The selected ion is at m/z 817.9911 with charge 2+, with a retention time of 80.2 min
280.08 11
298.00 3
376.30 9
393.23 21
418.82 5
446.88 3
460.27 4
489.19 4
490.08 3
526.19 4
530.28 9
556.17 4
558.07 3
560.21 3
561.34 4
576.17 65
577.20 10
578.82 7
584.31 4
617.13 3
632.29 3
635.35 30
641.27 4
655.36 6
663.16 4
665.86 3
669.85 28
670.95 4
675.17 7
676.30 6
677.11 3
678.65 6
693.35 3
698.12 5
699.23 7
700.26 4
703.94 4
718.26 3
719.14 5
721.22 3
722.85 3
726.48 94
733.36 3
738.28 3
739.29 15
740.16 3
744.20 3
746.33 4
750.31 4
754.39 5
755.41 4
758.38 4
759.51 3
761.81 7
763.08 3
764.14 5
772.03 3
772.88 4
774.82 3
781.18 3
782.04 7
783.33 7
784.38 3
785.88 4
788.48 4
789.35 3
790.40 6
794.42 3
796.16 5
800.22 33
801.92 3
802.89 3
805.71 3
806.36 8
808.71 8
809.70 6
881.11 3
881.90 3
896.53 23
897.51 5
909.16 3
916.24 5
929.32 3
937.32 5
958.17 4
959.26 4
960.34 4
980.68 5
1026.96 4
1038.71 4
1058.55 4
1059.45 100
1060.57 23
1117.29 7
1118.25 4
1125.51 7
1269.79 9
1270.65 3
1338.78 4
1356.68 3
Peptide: [+229.1629]-LQIAQLYPISIF, 0.99
Bonds covered: 7 of 11
Organism: Homo sapiens
Precursor neutral mass: 1633.968 Da
Specificity: one end was not made by the enzyme
Residues the ladder does not order: L1-I3, P8-I9, I11-F12
Ions assigned:
| m/z | ion |
|---|---|
| 576.17 | y(5) |
| 577.20 | y(5) iso1 |
| 584.31 | b(3) |
| 655.36 | b(4) |
| 739.29 | y(6) |
| 740.16 | y(6) iso1 |
| 783.33 | b(5) |
| 784.38 | b(5) iso1 |
| 896.53 | b(6) |
| 897.51 | b(6) iso1 |
| 1059.45 | b(7) |
| 1060.57 | b(7) iso1 |
| 1269.79 | b(9) |
| 1270.65 | b(9) iso1 |
| 1338.78 | b(10)-H2O |
| 1356.68 | b(10) |

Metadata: In terms of species, the sample is from Homo sapiens. Sample conditions: material: cells (streptavidin-enriched proximity-labeled proteins); genotype: doxycycline-inducible AT1R-APEX overexpression; extract: biotin-streptavidin enrichment; method: TMT multiplexed labeling, Orbitrap. Digestion: trypsin. Fragmented by CID. MS2 resolution: low (0.5 m/z tolerance).